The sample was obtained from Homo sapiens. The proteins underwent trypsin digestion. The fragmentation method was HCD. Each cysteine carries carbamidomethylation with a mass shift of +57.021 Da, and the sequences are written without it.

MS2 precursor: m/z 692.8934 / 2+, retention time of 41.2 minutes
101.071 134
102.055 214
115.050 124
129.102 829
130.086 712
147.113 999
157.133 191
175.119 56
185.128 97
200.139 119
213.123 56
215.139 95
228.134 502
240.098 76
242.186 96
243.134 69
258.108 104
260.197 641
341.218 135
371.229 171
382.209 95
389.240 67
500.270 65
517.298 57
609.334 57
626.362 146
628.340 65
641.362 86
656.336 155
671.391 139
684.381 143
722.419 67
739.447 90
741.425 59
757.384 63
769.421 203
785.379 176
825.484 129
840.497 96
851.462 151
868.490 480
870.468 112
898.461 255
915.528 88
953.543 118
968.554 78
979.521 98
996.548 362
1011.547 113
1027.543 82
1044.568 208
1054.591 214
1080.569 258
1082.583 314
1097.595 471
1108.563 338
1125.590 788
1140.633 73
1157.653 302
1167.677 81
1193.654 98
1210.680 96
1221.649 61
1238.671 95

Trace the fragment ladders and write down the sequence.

For precursor m/z 692.8934 and charge 2+: neutral mass 1383.772 Da.

Stepping through the y ions from the C-terminus, beginning from water plus a proton (19.018):
y1 147.113: +128.095 = K
y2 260.197: +113.084 = L/I
y3 389.240: +129.043 = E
y4 517.298: +128.058 = Q
y? 915.528: +398.230 = an open gap
y? 1044.568: +129.040 = E
y? 1157.653: +113.085 = L/I
The gap from the last y ion to the whole peptide (MH+) is 227.13, which corresponds to perhaps A + R, or L/I + N, or Q + V (order unknown)

Here is the b series, read from the N-terminus and starting from a proton (1.007):
b? 115.050: +114.043 = tentatively N, or G + G
b? 228.134: +113.084 = L/I
b? 341.218: +113.084 = L/I
b? 626.362: +285.144 = perhaps E + R, or V + W (order unknown)
b? 739.447: +113.085 = L/I
b? 868.490: +129.043 = E
b? 996.548: +128.058 = Q
b? 1125.590: +129.042 = E
b? 1238.671: +113.081 = L/I
Delta mass, final b ion to full peptide (MH+ minus water): 128.10 = K

Between the cleavages of b 626.362 and y 915.528, by the precursor mass: 156.10 = R

The steps fix [114.043 Da]LLERLEQELK, where a mass stands for residues that they leave open. L is written for L/I.

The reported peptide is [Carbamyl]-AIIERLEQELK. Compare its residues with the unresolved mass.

[Carbamyl]-A weighs 114.043, for the gap of 114.043.
Whole peptide: calculated 1383.772 Da, measured 1383.772.

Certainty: very strong, 99%
Ions assigned: 101.07 [immonium Q]; 102.06 [immonium E]; 115.05 [b1+]; 129.10 [y1-H2O+]; 130.09 [y1-NH3+]; 147.11 [y1+]; 200.14 [a2+]; 215.14 [internal IE-CO]; 228.13 [b2+]; 240.10 [internal EQ-H2O]; 242.19 [y2-H2O+]; 243.13 [internal IE]; 258.11 [internal EQ]; 260.20 [y2+]; 341.22 [b3+]; 371.23 [y3-H2O+]; 389.24 [y3+]; 500.27 [y4-NH3+]; 517.30 [y4+]; 609.33 [b5-NH3+]; 626.36 [b5+]; 684.38 [parent-NH3++]; 722.42 [b6-NH3+]; 739.45 [b6+]; 840.50 [a7+]; 851.46 [b7-NH3+]; 868.49 [b7+]; 915.53 [y7+]; 968.55 [a8+]; 979.52 [b8-NH3+]; 996.55 [b8+]; 1027.54 [y8-NH3+]; 1044.57 [y8+]; 1097.60 [a9+]; 1108.56 [b9-NH3+]; 1125.59 [b9+]; 1140.63 [y9-NH3+]; 1157.65 [y9+]; 1210.68 [a10+]; 1221.65 [b10-NH3+]; 1238.67 [b10+]